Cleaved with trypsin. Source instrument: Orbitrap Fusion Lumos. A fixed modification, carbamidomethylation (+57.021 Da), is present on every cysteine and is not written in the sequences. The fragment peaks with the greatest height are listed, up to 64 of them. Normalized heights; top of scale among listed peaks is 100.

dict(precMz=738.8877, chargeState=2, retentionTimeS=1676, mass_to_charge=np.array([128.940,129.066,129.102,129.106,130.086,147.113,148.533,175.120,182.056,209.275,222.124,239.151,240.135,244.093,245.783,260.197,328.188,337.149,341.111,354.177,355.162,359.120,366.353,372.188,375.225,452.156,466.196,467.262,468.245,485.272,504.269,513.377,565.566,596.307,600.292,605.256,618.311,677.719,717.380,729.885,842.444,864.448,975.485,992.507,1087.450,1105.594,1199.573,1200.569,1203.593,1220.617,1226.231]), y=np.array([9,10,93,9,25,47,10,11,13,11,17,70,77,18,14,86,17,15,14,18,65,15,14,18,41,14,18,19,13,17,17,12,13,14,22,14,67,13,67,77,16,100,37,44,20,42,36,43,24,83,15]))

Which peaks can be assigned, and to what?
129.102 (y1-H2O); 130.086 (y1-NH3); 147.113 (y1); 239.151 (b2-H2O); 240.135 (b2-NH3); 244.093 (int(NE)); 260.197 (y2); 341.111 (int(NED-H2O)); 354.177 (b3-H2O); 355.162 (b3-NH3); 359.120 (int(NED)); 372.188 (b3); 375.225 (y3); 467.262 (b4-H2O); 468.245 (b4-NH3); 485.272 (b4); 504.269 (y4); 596.307 (b5-NH3); 618.311 (y5); 717.380 (y6); 729.885 (precursor-H2O++); 842.444 (b7-NH3); 864.448 (y7); 975.485 (y8-NH3); 992.507 (y8); 1105.594 (y9); 1199.573 (b10-H2O); 1200.569 (b10-H2O M+1); 1203.593 (y10-NH3); 1220.617 (y10)

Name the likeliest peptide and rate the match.
QKDLQFVNEDLK
P(correct): 99%

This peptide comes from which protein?
beta-glucosidase (Fjoh_1564, A5FJM2), residues 722 to 733.

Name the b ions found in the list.
b3 and b4.

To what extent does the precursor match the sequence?
Calc. m/z 738.8883, error -0.8 ppm.